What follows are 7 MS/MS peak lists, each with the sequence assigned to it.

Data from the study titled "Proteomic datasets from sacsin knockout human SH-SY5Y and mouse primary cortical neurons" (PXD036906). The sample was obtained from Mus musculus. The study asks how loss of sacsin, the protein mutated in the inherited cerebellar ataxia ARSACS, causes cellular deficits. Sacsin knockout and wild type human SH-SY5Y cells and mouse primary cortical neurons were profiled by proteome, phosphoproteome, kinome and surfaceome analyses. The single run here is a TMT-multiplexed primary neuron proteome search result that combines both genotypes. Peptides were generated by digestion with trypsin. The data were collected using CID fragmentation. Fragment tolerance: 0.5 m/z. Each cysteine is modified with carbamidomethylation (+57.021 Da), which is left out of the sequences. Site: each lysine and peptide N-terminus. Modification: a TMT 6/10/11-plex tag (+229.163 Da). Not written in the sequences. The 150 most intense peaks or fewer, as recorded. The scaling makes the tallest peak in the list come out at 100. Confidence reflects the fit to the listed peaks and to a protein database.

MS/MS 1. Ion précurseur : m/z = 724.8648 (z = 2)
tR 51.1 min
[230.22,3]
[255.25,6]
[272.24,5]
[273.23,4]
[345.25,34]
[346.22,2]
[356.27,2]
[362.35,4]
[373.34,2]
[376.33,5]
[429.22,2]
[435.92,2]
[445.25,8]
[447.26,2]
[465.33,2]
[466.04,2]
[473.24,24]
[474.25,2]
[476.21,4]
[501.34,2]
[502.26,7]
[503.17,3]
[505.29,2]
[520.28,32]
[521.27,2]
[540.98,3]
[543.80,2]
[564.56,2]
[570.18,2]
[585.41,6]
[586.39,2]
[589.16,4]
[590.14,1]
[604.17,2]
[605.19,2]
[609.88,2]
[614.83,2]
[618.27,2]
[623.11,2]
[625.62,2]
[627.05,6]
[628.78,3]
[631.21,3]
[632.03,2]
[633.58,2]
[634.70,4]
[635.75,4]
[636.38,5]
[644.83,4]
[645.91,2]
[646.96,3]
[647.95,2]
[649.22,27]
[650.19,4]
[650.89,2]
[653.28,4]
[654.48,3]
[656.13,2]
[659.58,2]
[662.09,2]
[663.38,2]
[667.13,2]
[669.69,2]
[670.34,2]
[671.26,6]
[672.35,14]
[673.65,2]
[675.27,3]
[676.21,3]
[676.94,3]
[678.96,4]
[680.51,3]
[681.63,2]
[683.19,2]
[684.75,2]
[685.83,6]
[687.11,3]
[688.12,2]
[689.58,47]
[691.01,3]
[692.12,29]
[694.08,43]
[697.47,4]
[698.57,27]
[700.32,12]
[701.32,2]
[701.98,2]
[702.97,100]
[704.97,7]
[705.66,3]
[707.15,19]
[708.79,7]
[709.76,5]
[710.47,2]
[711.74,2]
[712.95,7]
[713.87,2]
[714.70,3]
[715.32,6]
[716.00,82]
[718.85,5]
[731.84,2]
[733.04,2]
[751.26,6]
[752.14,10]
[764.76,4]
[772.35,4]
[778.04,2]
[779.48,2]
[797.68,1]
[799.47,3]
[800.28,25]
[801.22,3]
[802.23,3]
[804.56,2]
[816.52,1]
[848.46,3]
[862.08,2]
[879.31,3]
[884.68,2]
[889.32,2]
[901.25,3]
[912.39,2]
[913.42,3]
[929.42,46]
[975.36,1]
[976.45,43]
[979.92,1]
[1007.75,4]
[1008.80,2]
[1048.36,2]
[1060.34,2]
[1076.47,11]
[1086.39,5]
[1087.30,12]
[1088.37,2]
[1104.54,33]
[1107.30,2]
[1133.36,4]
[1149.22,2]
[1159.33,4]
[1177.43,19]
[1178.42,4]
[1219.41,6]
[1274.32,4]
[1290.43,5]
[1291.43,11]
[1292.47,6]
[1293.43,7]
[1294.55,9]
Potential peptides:
1) DQPTEEFTPR, probability 99%
Cleavages seen: 8 of 9; From protein: Nucleosome assembly protein 1-like 3 (Nap1l3, Q794H2); Organism: Mus musculus
Fragment ions: [(272.24, "y2"), (373.34, "y3"), (520.28, "y4"), (649.22, "y5"), (879.31, "y7"), (976.45, "y8"), (1104.54, "y9"), (345.25, "b1"), (473.24, "b2"), (671.26, "b4"), (800.28, "b5"), (929.42, "b6"), (1076.47, "b7"), (1177.43, "b8"), (502.26, "y4-H2O"), (653.28, "b4-H2O"), (445.25, "a2"), (716.00, "prec-H2O++"), (474.25, "b2 13C"), (521.27, "y4 13C"), (650.19, "y5 13C"), (801.22, "b5 13C"), (1178.42, "b8 13C")]

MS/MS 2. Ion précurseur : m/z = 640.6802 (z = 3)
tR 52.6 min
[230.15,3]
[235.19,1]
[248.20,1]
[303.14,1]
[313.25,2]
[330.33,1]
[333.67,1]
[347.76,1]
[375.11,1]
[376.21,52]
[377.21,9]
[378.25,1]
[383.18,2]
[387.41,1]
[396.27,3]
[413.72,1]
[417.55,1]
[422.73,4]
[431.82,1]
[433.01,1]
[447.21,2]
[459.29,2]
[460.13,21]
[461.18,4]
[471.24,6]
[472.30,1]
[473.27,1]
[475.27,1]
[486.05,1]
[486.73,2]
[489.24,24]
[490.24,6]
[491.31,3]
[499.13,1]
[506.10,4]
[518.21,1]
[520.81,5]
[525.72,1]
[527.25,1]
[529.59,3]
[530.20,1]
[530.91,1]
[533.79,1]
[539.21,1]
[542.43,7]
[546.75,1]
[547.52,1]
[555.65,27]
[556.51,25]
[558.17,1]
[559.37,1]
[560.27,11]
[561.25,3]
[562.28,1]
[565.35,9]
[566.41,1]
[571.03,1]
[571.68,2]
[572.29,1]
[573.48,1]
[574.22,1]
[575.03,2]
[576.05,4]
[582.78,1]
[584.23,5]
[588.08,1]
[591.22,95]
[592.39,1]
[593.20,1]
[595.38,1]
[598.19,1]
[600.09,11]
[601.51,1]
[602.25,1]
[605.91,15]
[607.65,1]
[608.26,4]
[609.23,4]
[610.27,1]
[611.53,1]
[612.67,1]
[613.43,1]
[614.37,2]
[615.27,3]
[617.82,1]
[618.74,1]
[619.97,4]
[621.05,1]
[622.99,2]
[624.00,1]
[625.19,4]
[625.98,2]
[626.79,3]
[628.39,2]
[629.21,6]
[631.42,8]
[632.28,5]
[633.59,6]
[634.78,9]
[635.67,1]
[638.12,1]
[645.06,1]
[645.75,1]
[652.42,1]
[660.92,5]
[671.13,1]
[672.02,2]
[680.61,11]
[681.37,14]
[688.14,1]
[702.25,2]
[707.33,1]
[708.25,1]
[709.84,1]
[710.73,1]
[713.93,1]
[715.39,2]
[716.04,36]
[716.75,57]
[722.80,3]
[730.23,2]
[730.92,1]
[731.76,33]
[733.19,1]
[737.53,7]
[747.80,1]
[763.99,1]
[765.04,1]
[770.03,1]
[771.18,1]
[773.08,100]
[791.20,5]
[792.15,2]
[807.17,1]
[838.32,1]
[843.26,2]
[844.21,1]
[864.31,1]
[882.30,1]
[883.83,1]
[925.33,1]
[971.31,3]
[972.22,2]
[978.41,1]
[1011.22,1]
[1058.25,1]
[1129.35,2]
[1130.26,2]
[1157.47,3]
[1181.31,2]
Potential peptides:
1) NEQELQSACAALK, probability 99%
Cleavages seen: 6 of 12; From protein: Golgb1 protein (Golgb1, B2RWW2); Organism: Mus musculus
Fragment ions: [(376.21, "y1"), (489.24, "y2"), (560.27, "y3"), (631.42, "y4"), (396.27, "y5++"), (971.31, "b6"), (1129.35, "b8"), (565.35, "b8++"), (680.61, "b10++"), (716.75, "b11++"), (773.08, "b12++"), (471.24, "y2-H2O"), (614.37, "y4-NH3"), (584.23, "b3-NH3"), (634.78, "prec-H2O+++"), (377.21, "y1 13C"), (472.30, "y2-H2O 13C"), (490.24, "y2 13C"), (561.25, "y3 13C"), (1130.26, "b8 13C")]

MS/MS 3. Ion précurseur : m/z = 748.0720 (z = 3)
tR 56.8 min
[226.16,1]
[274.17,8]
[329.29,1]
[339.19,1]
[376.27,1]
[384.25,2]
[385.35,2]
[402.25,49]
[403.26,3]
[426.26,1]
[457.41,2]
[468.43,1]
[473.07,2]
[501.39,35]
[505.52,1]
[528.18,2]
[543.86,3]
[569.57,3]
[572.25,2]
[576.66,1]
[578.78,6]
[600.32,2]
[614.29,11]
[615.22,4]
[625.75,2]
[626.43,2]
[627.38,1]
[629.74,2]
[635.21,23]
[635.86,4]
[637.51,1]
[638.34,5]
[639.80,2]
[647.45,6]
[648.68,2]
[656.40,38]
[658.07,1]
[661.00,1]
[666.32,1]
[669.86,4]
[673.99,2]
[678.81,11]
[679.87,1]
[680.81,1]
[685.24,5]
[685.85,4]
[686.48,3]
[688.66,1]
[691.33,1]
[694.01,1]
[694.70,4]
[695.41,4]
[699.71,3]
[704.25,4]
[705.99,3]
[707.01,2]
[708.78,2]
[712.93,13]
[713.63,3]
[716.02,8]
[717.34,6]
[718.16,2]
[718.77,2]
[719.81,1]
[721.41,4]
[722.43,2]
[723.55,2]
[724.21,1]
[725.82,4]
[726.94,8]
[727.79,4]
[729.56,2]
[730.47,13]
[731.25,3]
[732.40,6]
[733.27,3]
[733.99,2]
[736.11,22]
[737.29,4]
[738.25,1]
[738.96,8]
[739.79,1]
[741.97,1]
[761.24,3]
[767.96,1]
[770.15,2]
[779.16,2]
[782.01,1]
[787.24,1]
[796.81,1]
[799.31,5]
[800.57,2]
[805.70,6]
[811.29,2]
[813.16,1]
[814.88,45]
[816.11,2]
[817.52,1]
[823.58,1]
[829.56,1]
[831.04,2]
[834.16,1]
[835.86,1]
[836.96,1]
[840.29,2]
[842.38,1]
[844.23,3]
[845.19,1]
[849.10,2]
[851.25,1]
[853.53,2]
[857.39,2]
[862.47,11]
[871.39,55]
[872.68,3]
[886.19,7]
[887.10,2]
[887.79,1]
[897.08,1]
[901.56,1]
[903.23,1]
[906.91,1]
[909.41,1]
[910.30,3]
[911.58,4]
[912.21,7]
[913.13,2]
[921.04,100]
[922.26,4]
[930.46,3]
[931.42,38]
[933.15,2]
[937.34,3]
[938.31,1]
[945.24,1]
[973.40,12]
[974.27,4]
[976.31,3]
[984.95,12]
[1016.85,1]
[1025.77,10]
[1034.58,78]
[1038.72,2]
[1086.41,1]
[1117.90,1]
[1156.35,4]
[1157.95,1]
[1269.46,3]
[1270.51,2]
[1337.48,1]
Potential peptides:
1) VQASDGGSPQLSSNALVQVR, probability 99%
Cleavages seen: 11 of 19; From protein: Protocadherin-8 (Pcdh8, Q7TSK3); Organism: Mus musculus
Fragment ions: [(274.17, "y2"), (402.25, "y3"), (501.39, "y4"), (614.29, "y5"), (799.31, "y7"), (973.40, "y9"), (543.86, "y10++"), (656.40, "y12++"), (730.47, "b5"), (931.42, "b8"), (578.78, "b10++"), (635.21, "b11++"), (678.81, "b12++"), (871.39, "b16++"), (921.04, "b17++"), (984.95, "b18++"), (1034.58, "b19++"), (862.47, "b16-H2O++"), (1025.77, "b19-H2O++"), (814.88, "b15++ or y16++"), (403.26, "y3 13C"), (974.27, "y9 13C")]

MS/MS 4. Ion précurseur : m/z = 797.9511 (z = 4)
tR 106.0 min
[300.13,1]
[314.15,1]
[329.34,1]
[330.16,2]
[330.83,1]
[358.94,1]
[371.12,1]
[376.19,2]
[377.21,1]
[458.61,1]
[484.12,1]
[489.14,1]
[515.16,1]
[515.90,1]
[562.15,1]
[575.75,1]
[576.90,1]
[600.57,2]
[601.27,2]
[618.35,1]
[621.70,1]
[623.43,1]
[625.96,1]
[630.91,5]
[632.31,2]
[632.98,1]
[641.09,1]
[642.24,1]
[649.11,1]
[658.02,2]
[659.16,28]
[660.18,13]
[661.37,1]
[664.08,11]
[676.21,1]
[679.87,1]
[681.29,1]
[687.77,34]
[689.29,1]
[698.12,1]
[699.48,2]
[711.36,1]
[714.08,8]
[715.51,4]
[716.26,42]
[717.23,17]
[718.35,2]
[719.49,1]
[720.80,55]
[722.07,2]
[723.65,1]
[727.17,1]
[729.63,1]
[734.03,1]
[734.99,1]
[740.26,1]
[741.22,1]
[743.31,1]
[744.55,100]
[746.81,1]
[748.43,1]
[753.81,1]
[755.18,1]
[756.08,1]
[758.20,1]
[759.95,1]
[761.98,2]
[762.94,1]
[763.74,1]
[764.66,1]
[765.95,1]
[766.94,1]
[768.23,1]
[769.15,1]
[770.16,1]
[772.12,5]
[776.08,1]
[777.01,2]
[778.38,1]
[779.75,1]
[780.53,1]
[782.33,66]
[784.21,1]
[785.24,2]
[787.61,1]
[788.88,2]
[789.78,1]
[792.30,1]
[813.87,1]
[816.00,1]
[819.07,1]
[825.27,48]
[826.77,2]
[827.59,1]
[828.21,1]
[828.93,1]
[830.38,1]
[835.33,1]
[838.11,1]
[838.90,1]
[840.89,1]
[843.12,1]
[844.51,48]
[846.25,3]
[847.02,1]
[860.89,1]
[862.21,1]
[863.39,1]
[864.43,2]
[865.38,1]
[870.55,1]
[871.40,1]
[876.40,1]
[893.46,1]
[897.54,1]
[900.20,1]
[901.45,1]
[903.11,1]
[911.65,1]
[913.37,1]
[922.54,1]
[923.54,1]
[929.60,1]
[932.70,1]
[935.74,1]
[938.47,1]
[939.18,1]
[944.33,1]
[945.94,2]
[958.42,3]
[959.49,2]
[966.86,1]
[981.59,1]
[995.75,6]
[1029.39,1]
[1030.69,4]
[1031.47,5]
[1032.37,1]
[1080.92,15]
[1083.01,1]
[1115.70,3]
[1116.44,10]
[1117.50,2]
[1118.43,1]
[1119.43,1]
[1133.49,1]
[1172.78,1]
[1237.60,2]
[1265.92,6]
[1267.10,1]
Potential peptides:
1) KEEGQGLPSTLEYVAVALEGPWK, probability 99%
Cleavages seen: 8 of 22; From protein: NAC-alpha domain-containing protein 1 (Nacad, Q5SWP3); Organism: Mus musculus
Fragment ions: [(376.19, "y1"), (659.16, "y3"), (958.42, "y6"), (864.43, "b12++"), (945.94, "b13++"), (995.75, "b14++"), (1031.47, "b15++"), (1080.92, "b16++"), (1116.44, "b17++"), (1265.92, "b20++"), (716.26, "y4 or b2"), (377.21, "y1 13C"), (660.18, "y3 13C"), (959.49, "y6 13C")]

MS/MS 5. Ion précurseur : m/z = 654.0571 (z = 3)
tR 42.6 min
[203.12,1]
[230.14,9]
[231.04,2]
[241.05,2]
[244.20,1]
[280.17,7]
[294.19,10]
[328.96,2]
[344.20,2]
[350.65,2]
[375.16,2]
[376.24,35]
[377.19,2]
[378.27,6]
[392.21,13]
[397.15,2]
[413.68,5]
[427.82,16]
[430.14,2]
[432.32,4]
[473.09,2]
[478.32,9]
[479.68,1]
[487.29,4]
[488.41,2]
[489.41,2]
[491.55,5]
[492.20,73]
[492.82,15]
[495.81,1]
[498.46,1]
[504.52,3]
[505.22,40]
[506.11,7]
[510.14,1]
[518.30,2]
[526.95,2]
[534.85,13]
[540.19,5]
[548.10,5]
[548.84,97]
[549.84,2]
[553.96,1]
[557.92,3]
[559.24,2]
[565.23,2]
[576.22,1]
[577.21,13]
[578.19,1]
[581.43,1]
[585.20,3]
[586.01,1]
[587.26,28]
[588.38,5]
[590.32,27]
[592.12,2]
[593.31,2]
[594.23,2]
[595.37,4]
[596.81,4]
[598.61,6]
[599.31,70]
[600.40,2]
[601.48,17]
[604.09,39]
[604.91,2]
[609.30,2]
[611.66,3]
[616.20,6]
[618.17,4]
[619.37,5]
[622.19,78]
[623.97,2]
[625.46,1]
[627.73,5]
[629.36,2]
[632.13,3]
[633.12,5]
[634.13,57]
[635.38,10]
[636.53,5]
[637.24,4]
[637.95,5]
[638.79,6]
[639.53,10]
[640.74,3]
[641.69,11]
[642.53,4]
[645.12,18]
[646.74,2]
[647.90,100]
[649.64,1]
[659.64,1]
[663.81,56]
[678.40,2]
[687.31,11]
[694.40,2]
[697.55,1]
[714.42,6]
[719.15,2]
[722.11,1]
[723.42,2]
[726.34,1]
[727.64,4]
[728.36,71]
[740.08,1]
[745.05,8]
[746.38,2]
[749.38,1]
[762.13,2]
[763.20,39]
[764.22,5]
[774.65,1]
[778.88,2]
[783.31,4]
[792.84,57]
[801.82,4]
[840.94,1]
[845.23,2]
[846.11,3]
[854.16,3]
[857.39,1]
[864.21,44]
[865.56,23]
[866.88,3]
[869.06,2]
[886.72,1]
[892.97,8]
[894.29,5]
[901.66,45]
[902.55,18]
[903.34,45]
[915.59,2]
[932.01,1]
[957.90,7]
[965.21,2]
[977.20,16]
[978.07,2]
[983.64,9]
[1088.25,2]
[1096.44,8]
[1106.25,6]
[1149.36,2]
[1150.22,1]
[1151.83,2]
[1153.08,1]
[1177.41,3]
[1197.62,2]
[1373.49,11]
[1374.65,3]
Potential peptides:
1) KPVAELTEEEK, probability 99%
Cleavages seen: 10 of 10; From protein: Small ribosomal subunit protein uS7m (Mrps7, Q80X85); Organism: Mus musculus
Fragment ions: [(376.24, "y1"), (505.22, "y2"), (634.13, "y3"), (763.20, "y4"), (864.21, "y5"), (977.20, "y6"), (1106.25, "y7"), (1177.41, "y8"), (638.79, "y9++"), (1373.49, "y10"), (687.31, "y10++"), (587.26, "b1"), (294.19, "b1++"), (783.31, "b3"), (392.21, "b3++"), (427.82, "b4++"), (983.64, "b5"), (492.20, "b5++"), (1096.44, "b6"), (548.84, "b6++"), (1197.62, "b7"), (599.31, "b7++"), (663.81, "b8++"), (728.36, "b9++"), (792.84, "b10++"), (616.20, "y3-H2O"), (590.32, "b7-H2O++"), (559.24, "a1"), (647.90, "prec-H2O+++"), (377.19, "y1 13C"), (506.11, "y2 13C"), (588.38, "b1 13C"), (764.22, "y4 13C"), (978.07, "y6 13C"), (1374.65, "y10 13C")]

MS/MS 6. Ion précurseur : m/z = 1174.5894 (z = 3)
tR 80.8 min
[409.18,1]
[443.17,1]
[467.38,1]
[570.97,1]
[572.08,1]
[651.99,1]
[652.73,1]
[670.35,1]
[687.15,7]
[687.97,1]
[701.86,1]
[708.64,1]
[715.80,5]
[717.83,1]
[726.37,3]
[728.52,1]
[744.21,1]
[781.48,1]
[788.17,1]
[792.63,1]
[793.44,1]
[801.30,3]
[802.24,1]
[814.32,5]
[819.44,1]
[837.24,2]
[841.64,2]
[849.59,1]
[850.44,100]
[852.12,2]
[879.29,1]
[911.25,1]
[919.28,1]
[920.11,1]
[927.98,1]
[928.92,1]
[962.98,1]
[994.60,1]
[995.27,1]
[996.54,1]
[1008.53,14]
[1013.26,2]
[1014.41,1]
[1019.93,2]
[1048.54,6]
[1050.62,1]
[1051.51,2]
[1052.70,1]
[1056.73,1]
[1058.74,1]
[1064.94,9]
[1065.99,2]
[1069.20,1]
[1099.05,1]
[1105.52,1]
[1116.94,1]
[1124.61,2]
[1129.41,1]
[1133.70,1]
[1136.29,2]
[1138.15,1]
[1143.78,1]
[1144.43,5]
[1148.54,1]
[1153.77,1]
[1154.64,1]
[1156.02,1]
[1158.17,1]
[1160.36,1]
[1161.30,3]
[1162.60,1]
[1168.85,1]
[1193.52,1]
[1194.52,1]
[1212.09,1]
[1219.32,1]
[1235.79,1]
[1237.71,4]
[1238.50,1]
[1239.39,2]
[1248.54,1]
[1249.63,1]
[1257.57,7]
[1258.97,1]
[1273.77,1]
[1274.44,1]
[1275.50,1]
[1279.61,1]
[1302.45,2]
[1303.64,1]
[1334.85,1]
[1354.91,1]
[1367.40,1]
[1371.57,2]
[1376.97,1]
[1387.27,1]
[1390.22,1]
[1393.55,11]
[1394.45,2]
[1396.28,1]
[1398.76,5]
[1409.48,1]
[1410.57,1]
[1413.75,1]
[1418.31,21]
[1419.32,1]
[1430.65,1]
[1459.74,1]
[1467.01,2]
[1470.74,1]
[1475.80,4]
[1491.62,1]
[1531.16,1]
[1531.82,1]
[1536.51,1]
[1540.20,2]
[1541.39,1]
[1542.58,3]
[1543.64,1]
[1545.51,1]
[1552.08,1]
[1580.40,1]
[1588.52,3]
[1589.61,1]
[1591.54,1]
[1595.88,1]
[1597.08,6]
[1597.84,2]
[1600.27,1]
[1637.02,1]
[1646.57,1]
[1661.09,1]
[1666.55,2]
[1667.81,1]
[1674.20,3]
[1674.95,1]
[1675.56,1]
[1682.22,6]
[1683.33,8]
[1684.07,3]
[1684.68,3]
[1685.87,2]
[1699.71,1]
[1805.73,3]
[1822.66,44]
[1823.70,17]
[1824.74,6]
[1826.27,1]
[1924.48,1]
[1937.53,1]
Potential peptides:
1) VNEDTMELIRGPDGVCIPCQPGQPGQLVGR, probability 99%
Cleavages seen: 10 of 29; From protein: Long-chain fatty acid transport protein 4 (Slc27a4, Q91VE0); Organism: Mus musculus
Fragment ions: [(726.37, "y7"), (1393.55, "y13"), (1666.55, "y15"), (1822.66, "y17"), (1237.71, "y23++"), (1418.31, "y26++"), (1597.08, "y29++"), (687.15, "b4"), (1048.54, "b7"), (1161.30, "b8"), (715.80, "b10++"), (850.44, "b13++"), (1064.94, "b17++"), (1398.76, "b23++"), (1674.20, "b29++"), (1805.73, "y17-NH3"), (1144.43, "b8-NH3"), (1008.53, "y10 or b16++"), (687.97, "b4 13C"), (1394.45, "y13 13C"), (1823.70, "y17 13C")]

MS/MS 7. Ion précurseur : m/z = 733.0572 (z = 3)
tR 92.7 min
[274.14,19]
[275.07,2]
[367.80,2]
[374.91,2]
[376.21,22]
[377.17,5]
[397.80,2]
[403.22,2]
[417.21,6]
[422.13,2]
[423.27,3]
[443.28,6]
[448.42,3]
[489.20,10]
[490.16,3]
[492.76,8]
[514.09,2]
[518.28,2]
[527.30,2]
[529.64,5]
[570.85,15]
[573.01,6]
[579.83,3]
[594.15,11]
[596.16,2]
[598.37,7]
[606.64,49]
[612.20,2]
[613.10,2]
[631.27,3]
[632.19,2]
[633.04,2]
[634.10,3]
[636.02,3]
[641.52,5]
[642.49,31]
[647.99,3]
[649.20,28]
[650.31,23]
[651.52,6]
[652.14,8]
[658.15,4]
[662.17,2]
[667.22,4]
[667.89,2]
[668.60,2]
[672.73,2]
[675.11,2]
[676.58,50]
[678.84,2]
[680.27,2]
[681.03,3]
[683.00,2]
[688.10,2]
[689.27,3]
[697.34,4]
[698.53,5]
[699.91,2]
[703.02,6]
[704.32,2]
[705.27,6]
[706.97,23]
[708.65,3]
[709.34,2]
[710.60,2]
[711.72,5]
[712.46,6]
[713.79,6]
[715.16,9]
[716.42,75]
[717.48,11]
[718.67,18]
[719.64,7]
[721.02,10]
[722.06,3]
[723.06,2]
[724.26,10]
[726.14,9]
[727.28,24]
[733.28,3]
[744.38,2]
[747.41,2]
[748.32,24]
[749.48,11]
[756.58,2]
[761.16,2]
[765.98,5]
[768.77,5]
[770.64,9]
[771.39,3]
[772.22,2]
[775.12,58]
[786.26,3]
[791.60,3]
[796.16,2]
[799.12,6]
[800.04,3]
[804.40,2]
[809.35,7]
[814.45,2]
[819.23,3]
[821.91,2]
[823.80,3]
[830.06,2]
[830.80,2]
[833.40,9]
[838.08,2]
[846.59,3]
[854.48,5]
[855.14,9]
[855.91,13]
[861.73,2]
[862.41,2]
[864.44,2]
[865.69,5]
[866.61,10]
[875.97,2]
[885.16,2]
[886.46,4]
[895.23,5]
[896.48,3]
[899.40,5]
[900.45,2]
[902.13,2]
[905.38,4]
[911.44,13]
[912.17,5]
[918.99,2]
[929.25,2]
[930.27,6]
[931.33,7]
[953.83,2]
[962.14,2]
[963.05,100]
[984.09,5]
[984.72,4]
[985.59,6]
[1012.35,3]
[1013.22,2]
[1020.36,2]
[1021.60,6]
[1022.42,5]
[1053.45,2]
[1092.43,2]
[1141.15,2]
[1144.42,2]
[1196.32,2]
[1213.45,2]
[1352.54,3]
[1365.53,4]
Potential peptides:
1) DPAVCLVCGTFVCLK, probability 90%
Cleavages seen: 8 of 14; From protein: E3 ubiquitin-protein ligase UBR3 (Ubr3, Q5U430); Organism: Mus musculus
Fragment ions: [(376.21, "y1"), (489.20, "y2"), (649.20, "y3"), (748.32, "y4"), (612.20, "b4"), (492.76, "b7++"), (1144.42, "b8"), (652.14, "b10++"), (775.12, "b12++"), (855.14, "b13++"), (911.44, "b14++"), (594.15, "b4-H2O"), (642.49, "b10-H2O++"), (716.42, "b11-H2O++"), (727.28, "prec-H2O+++"), (377.17, "y1 13C"), (490.16, "y2 13C"), (749.48, "y4 13C")]